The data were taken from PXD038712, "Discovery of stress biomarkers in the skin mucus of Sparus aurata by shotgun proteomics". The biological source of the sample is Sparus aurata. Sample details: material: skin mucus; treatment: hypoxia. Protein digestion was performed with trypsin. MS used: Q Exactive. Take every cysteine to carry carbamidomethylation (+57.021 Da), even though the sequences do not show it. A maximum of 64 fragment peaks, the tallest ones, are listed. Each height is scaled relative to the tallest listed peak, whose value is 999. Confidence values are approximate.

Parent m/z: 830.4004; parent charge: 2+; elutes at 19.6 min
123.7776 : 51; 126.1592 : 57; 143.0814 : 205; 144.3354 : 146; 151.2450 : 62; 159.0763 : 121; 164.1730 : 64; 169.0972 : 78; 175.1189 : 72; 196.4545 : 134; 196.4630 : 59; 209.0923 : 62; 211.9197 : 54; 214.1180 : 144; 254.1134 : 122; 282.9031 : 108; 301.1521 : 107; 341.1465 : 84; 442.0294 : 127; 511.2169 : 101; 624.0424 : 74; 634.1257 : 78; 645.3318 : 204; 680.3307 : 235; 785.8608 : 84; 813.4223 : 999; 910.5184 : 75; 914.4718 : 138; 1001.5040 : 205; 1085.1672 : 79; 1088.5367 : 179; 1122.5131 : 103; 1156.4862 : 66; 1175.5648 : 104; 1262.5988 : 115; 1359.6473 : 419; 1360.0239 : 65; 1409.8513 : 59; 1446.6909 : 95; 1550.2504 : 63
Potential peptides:
1) AAASPSSSSTPAPASSQR | 0.99
Mass error: +0.2 ppm
Matched intensity: 63%
Bonds covered: 11 of 17
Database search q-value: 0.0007
Protein's organism: Sparus aurata
Order not fixed by the main ion series: P11-A12, P13-Q17
Marked peaks:
123.7776 : 51 [?]; 126.1592 : 57 [?]; 143.0814 : 205 [b2]; 144.3354 : 146 [?]; 151.2450 : 62 [?]; 159.0763 : 121 [internal AS]; 164.1730 : 64 [?]; 169.0972 : 78 [internal PA]; 175.1189 : 72 [y1]; 196.4545 : 134 [?]; 196.4630 : 59 [?]; 209.0923 : 62 [?]; 211.9197 : 54 [?]; 214.1180 : 144 [b3]; 254.1134 : 122 [?]; 282.9031 : 108 [?]; 301.1521 : 107 [b4]; 341.1465 : 84 [?]; 442.0294 : 127 [?]; 511.2169 : 101 [?]; 624.0424 : 74 [?]; 634.1257 : 78 [?]; 645.3318 : 204 [y6]; 680.3307 : 235 [y14++]; 785.8608 : 84 [?]; 813.4223 : 999 [y8]; 910.5184 : 75 [?]; 914.4718 : 138 [y9]; 1001.5040 : 205 [y10]; 1085.1672 : 79 [?]; 1088.5367 : 179 [y11]; 1122.5131 : 103 [?]; 1156.4862 : 66 [?]; 1175.5648 : 104 [y12]; 1262.5988 : 115 [y13]; 1359.6473 : 419 [y14]; 1360.0239 : 65 [?]; 1409.8513 : 59 [?]; 1446.6909 : 95 [y15]; 1550.2504 : 63 [?]